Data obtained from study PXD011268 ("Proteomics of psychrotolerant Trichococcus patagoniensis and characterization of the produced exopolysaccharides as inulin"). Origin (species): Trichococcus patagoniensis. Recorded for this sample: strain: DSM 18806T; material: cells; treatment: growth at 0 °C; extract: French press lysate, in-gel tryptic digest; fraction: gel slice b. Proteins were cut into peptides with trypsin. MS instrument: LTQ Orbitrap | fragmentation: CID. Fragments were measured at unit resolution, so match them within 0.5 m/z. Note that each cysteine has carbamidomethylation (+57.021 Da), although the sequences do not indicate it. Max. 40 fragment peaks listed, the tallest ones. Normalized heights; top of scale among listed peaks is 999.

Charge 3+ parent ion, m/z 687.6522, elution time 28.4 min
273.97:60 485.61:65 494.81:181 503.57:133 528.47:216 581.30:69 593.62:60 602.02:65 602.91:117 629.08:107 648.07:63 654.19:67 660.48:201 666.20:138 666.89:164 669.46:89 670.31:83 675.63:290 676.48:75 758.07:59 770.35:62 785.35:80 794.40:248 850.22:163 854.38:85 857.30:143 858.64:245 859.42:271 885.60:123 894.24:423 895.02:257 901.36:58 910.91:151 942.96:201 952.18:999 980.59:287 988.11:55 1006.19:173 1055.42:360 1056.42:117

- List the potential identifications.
  TGDAEM[+15.9949]HTM[+15.9949]PTSTVFYLK, probability 0.99

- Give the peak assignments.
  273.97: b3 | 494.81: b9-H2O 2+ | 503.57: b9 2+ | 528.47: y9 2+ | 602.91: b11 2+ | 758.07: b7 | 770.35: y6 | 785.35: y13-H2O 2+ | 794.40: y13 2+ | 850.22: y14-NH3 2+ or y14-H2O 2+ | 857.30: y7 | 858.64: y14 2+ | 894.24: y15 2+ | 901.36: b16 2+ | 942.96: y16-H2O 2+ | 952.18: y16 2+ | 980.59: y17 2+ | 1006.19: b9 | 1055.42: y9 | 1056.42: y9 isotope

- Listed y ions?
  y6, y7, y9, y13, y14, y15, y16 and y17.

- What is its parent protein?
  Oligopeptide transport system substrate-binding protein (C8U37_10833, A0A2T5IKW5), residues 288 to 305.